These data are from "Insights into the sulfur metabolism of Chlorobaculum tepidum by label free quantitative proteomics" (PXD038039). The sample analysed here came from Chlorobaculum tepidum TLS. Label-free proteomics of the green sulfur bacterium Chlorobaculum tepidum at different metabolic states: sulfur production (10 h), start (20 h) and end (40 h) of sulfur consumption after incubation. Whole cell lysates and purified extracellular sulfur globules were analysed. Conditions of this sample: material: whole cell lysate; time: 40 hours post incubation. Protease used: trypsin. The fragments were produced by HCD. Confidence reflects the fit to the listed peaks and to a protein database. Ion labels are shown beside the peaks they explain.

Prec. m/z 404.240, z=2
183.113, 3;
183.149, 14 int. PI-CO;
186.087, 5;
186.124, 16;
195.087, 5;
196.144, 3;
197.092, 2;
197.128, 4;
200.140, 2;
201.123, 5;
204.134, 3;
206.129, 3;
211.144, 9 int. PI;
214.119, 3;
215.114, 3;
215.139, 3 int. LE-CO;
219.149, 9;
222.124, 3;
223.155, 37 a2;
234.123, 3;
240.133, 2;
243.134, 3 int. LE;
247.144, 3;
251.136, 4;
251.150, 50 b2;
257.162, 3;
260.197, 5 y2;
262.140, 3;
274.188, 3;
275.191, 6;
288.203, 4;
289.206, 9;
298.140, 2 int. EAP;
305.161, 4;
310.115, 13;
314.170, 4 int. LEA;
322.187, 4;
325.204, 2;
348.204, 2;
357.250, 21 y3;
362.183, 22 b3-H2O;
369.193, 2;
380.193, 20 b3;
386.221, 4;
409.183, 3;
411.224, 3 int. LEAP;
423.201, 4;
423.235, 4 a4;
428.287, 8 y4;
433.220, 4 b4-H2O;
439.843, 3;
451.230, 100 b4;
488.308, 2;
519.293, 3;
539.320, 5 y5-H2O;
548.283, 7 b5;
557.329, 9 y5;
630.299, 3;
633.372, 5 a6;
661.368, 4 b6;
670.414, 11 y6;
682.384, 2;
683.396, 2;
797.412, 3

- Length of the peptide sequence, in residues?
  Residues: 7.

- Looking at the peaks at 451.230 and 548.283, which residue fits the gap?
  With a residue mass of 97.053, proline (P) matches the gap of 97.053.

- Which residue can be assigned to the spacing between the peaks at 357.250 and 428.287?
  For a gap of 71.037, the match is alanine (A), with residue mass 71.037.

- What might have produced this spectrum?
  HLEAPIK [very high]

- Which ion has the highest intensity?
  You are looking at b4 at m/z 451.230, which corresponds to the first 4 residues (HLEA), charge 1+.

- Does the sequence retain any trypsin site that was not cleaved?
  No missed cleavages.